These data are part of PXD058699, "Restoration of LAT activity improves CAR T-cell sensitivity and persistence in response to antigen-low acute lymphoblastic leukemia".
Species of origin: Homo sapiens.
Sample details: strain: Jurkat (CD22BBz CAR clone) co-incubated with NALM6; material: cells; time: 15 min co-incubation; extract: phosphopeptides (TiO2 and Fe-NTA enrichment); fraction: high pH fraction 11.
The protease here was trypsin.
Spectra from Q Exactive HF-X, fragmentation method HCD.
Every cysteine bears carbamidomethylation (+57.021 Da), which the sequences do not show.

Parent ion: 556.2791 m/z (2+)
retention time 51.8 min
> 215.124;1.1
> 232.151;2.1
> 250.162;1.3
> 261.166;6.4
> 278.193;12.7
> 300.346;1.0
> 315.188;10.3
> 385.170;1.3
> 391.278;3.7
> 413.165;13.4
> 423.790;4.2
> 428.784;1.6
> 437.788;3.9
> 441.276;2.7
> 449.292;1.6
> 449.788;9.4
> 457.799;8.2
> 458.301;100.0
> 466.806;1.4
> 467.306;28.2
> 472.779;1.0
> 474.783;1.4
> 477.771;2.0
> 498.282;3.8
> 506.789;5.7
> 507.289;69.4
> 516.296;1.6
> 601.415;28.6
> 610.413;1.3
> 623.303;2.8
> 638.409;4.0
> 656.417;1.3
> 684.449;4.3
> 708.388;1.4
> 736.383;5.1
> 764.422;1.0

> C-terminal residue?
Arginine (R).

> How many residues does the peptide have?
Residue count: 8.

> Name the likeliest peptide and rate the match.
S(ph)R(+6)T(ph)PLLPR(+6) - firm, 99%

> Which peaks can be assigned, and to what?
278.193 -> y2 | 391.278 -> y3 | 601.415 -> y5 | 472.779 -> y7^2+ | 261.166 -> y2-NH3 | 684.449 -> y6-H3PO4 | 764.422 -> y6-H2O | 423.790 -> y7-H3PO4^2+ | 232.151 -> b2-H3PO4 | 413.165 -> b3-H3PO4 | 623.303 -> b5-H3PO4 | 736.383 -> b6-H3PO4 | 507.289 -> p-H3PO4^2+

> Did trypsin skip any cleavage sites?
Zero.

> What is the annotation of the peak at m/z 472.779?
m/z 472.779 is assigned as y7^2+, that is, the last 7 residues (RTPLLPR), charge 2+.

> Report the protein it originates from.
Serine/arginine repetitive matrix protein 2 (SRRM2, Q9UQ35), residues 2032 to 2039.

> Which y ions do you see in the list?
y2, y3, y5 and y7.